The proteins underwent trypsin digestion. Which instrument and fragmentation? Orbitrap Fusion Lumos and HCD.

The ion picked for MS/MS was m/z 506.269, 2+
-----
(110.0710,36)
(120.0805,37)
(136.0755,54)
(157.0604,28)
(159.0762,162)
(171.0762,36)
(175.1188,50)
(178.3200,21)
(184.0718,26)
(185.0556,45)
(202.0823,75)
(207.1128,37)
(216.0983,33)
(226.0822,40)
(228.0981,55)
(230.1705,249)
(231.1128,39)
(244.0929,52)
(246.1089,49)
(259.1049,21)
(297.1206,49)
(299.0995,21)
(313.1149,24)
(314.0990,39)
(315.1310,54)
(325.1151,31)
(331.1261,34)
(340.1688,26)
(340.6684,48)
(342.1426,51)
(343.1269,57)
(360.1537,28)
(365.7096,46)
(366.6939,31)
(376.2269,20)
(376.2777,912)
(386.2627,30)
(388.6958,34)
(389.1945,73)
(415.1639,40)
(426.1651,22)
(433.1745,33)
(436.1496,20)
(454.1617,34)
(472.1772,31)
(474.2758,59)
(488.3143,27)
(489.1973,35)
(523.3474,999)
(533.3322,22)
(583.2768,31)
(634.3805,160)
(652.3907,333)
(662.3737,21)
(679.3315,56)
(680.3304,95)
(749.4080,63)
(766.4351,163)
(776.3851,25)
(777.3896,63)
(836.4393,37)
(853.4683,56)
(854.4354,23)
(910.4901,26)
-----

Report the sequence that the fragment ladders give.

The precursor ion at m/z 506.269 carries charge 2+, so its neutral mass is 1010.523 Da.

The y ladder begins at 19.018 (water plus a proton) and is read from the C-terminus:
y1 376.2777: +357.2599 = K(+229.16)
y2 523.3474: +147.0697 = F
y3 652.3907: +129.0433 = E
y4 766.4351: +114.0444 = N
y5 853.4683: +87.0332 = S
y6 910.4901: +57.0218 = G
The gap from the last y ion to the whole peptide (MH+) is 101.04, which corresponds to T

Reading the b ions from the N-terminus, with a proton (1.007) as the start:
b2 159.0762: +158.0689 = a mass that would fit A + S, or G + T
b3 246.1089: +87.0327 = S
b4 360.1537: +114.0448 = N
b5 489.1973: +129.0436 = E
From the final b ion to the whole peptide (MH+ minus water): 504.32 = a mass that would fit F + K(+229.16)

TGSNEFK[+229.1629] matches; calculated mass 1010.524 Da.

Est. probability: 99%
What each peak is: immonium F at 120.08; b2 at 159.08; int(SN-H2O) at 184.07; int(SN) at 202.08; int(NE-CO) at 216.10; int(NE-H2O) at 226.08; b3-H2O at 228.10; whole tag at 230.17; int(NE) at 244.09; b3 at 246.11; int(GSN) at 259.10; int(SNE-H2O) at 313.11; int(SNE) at 331.13; b4-H2O at 342.14; b4-NH3 at 343.13; b4 at 360.15; y1 at 376.28; b5 at 489.20; y2 at 523.35; y3-H2O at 634.38; y3 at 652.39; y4-NH3 at 749.41; y4 at 766.44; y5-NH3 at 836.44; y5 at 853.47; y6 at 910.49